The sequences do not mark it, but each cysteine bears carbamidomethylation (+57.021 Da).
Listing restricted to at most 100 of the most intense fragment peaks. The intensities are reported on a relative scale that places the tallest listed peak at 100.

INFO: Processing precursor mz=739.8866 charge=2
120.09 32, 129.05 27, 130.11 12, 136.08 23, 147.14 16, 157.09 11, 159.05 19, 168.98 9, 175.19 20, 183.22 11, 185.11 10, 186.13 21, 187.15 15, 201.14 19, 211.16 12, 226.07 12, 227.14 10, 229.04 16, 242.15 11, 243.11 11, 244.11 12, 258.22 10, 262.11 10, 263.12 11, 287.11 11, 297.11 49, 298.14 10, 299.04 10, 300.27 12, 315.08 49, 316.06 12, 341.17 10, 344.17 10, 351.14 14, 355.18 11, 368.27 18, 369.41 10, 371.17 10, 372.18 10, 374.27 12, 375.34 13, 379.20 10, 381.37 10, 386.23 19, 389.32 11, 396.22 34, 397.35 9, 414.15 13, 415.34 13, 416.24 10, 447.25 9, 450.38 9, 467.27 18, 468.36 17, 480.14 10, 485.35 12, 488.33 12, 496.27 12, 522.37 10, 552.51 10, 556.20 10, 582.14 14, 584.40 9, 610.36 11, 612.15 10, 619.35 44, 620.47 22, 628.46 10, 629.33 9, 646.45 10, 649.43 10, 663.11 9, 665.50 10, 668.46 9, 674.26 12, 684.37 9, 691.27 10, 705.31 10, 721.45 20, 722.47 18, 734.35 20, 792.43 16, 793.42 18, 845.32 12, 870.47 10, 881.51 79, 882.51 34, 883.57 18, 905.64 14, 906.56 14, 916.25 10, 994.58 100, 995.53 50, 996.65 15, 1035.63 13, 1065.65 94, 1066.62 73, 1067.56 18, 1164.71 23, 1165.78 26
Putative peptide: EGQVAIFDMLLSR
Probability correct: 99%
Chemical formula: C65H107N17O20S
Mass error: -0.8 ppm
Intensity explained: 48%
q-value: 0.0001
Source protein: Protein kinase domain-containing protein (A0A913WW94)
Protein positions: 44-56
Protein's organism: Exaiptasia diaphana
Precursor neutral mass: 1477.759 Da
Order taken from the database: E1-G2
Peak identities:
994.58	y8+
1065.65	y9+
881.51	y7+
1066.62	y9+ 13C
995.53	y8+ 13C
315.08	b3+
297.11	b3-H2O+
619.35	y5+
882.51	y7+ 13C
396.22	b4-H2O+
120.09	imm. F
1164.71	y10+
620.47	y5+ 13C
734.35	y6+
175.19	y1+
386.23	a4+
159.05	a2+
467.27	b5-H2O+
187.15	b2+
414.15	b4+
375.34	y3+
485.35	b5+
488.33	y4+
287.11	a3+
262.11	y2+
397.35	b4-H2O+ 13C

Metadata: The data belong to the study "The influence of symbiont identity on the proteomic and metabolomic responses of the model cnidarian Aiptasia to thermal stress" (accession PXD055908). Material from Exaiptasia diaphana was analysed. Conditions of this sample: material: host tissue fraction (symbionts removed). Peptides were generated by digestion with trypsin. These are HCD spectra acquired on Orbitrap Fusion Lumos. Fragment m/z values are accurate only to about 0.5.